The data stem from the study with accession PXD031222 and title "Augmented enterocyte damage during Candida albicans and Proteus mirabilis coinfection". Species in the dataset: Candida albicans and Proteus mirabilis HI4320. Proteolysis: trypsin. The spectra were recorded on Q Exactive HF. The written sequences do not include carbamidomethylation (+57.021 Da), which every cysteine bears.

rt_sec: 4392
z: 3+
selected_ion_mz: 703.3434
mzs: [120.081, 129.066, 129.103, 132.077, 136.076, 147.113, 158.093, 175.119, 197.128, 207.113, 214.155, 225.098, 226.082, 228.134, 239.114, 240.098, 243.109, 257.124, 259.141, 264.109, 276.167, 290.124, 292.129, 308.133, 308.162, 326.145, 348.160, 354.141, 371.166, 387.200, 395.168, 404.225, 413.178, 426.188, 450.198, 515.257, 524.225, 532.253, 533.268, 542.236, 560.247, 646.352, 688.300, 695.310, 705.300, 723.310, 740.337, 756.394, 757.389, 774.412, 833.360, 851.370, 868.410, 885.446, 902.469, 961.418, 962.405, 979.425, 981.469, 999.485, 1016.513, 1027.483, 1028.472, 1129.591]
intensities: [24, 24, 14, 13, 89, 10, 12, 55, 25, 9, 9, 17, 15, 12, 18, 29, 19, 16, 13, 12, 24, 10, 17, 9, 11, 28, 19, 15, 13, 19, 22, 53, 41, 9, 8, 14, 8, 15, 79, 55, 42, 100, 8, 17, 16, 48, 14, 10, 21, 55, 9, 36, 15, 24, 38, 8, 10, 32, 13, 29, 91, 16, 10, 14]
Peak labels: y_1 +R at 175.119 | y_2 +T at 276.167 | y_3 +Q at 404.225 | y_4 +E at 533.268 | y_5 +L at 646.352 | y_6 +Q at 774.412 | y_7 +Q at 902.469 | y_8 +N at 1016.513 | y_9 +I at 1129.591 | b_3 +STH at 326.145 | b_4 +S at 413.178 | b_5 +F at 560.247 | b_6 +Y at 723.310 | b_7 +Q at 851.370 | b_7(2+) at 426.188 | b_8 +Q at 979.425 | y_1-NH3 at 158.093 | y_2-NH3 at 259.141 | y_3-NH3 at 387.200 | y_4-H2O at 515.257 | y_6-H2O at 756.394 | y_6-NH3 at 757.389 | y_7-NH3 at 885.446 | y_8-NH3 at 999.485 | b_3-H2O at 308.133 | b_4-H2O at 395.168 | b_5-H2O at 542.236 | b_6-H2O at 705.300 | b_7-H2O at 833.360 | b_8-H2O at 961.418 | b_8-NH3 at 962.405 | a_5 at 532.253 | internal-HS at 225.098 | internal-IN at 228.134 | internal-TH at 239.114 | internal-NQ at 243.109 | internal-QQ at 257.124 | internal-YQ at 292.129 | internal-NQQ at 371.166 | F immonium at 120.081 | Y immonium at 136.076
What it could be:
1) STHSFYQQINQQLEQTR - very strong, 99%
Mods: none
Molecular formula: C90H138N28O31
Error: +0.0 ppm
Cleavages seen: 14 of 16
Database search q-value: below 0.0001
Protein: 2-amino-3-ketobutyrate coenzyme A ligase (kbl, B4F133)
Location: 2-18
Species: Proteus mirabilis
Measured neutral mass: 2107.008 Da